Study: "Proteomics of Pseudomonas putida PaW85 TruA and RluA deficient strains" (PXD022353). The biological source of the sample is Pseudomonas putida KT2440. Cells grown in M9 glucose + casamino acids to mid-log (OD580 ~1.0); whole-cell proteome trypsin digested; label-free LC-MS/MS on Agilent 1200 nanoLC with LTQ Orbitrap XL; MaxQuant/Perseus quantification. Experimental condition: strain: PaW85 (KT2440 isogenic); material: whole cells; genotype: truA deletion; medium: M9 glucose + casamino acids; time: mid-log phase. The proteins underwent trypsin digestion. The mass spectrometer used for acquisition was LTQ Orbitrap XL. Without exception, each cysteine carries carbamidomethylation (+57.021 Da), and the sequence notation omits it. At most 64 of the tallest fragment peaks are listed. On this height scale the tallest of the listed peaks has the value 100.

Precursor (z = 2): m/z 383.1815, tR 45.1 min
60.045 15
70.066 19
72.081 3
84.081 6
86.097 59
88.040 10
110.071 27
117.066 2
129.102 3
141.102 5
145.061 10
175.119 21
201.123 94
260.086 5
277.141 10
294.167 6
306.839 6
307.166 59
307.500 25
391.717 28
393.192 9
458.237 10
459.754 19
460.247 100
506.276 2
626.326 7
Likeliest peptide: SGDLSMR
Match probability: 95%
Modifications: none
Molecular formula: C29H52N10O12S
Theoretical neutral mass: 764.3487 Da
Mass error: -0.3 ppm
Bond coverage: 4 of 6
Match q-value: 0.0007
Source protein: Methyl-accepting chemotaxis transducer (PP_1488, Q88MT0)
Residues: 229-235
Taxon: Pseudomonas putida
Measured neutral mass: 764.348 Da
Peak assignments:
60.045 a(1)
86.097 imm L/I
88.040 imm D
117.066 a(2)
145.061 b(2)
175.119 y(1)
260.086 b(3)
393.192 y(3)
506.276 y(4)